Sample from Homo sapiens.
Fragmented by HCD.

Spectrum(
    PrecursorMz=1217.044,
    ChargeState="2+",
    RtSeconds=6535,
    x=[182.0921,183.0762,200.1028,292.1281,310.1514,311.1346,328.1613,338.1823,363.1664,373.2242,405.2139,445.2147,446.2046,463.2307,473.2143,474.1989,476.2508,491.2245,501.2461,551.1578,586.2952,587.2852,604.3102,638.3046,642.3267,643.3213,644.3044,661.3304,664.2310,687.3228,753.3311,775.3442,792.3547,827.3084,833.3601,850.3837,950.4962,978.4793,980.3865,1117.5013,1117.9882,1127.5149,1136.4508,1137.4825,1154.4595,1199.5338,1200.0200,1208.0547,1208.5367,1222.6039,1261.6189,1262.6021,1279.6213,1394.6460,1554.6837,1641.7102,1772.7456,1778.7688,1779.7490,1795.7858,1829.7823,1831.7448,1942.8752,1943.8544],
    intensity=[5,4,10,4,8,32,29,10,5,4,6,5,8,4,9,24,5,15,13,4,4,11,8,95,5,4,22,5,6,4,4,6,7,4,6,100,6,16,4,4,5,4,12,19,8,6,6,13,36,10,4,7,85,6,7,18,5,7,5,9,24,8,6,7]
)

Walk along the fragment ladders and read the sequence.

The precursor m/z of 1217.044 at charge 2+ translates to a neutral mass of 2432.073 Da.

The y ladder begins at 19.018 (water plus a proton) and is read from the C-terminus:
y2 338.1823: +319.1645 = a mass that would fit R + Y
y3 501.2461: +163.0638 = Y
y4 638.3046: +137.0585 = H
y5 753.3311: +115.0265 = D
y6 850.3837: +97.0526 = P
y7 978.4793: +128.0956 = K
y9 1222.6039: +244.1246 = a mass that would fit F + P, or L/I + M
y10 1279.6213: +57.0174 = G
y11 1394.6460: +115.0247 = D
y12 1554.6837: +160.0377 = C(+57.02)
y13 1641.7102: +87.0265 = S
y14 1772.7456: +131.0354 = M
y15 1829.7823: +57.0367 = G
What is left from the last y ion to MH+: 603.30 = a gap, not read here

The b-ion series, read from the N-terminus, with a start of 1.007 (one proton):
b2 200.1028: +199.0955 = a mass that would fit A + Q
b3 328.1613: +128.0585 = Q
b4 491.2245: +163.0632 = Y
b5 604.3102: +113.0857 = L/I
b6 661.3304: +57.0202 = G
b? 1154.4595: +493.1291 = a gap, not read here
b? 1795.7858: +641.3263 = a gap, not read here

From these steps alone: [199.0955]QYLGMSC[+57.0215]DG[244.1246]KPDHY[319.1645]. Any L could be I.

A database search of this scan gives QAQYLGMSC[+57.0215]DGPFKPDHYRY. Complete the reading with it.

Gap 199.0955 -> QA (199.096)
Gap 244.1246 -> PF (244.121)
Gap 319.1645 -> RY (319.164)
The peptide's calculated mass is 2432.068 Da.

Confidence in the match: secure
Assignments: 182.0921 -> b2-H2O, 183.0762 -> b2-NH3, 200.1028 -> b2, 292.1281 -> internal-QY, 310.1514 -> b3-H2O, 311.1346 -> b3-NH3, 328.1613 -> b3, 338.1823 -> y2, 363.1664 -> internal-AQY, 373.2242 -> internal-PFK, 405.2139 -> internal-QYL, 463.2307 -> a4, 473.2143 -> b4-H2O, 474.1989 -> b4-NH3, 476.2508 -> internal-AQYL, 491.2245 -> b4, 501.2461 -> y3, 586.2952 -> b5-H2O, 587.2852 -> b5-NH3, 604.3102 -> b5, 638.3046 -> y4, 643.3213 -> b6-H2O, 644.3044 -> b6-NH3, 661.3304 -> b6, 753.3311 -> y5, 775.3442 -> b7-NH3, 792.3547 -> b14^2, 833.3601 -> y6-NH3, 850.3837 -> y6, 978.4793 -> y7, 1117.5013 -> y18^2, 1117.9882 -> b19-NH3^2, 1136.4508 -> b10-H2O, 1154.4595 -> b10, 1208.5367 -> precursor-NH3^2, 1222.6039 -> y9, 1261.6189 -> y10-H2O, 1262.6021 -> y10-NH3, 1279.6213 -> y10, 1394.6460 -> y11, 1554.6837 -> y12, 1641.7102 -> y13, 1772.7456 -> y14, 1795.7858 -> b16, 1829.7823 -> y15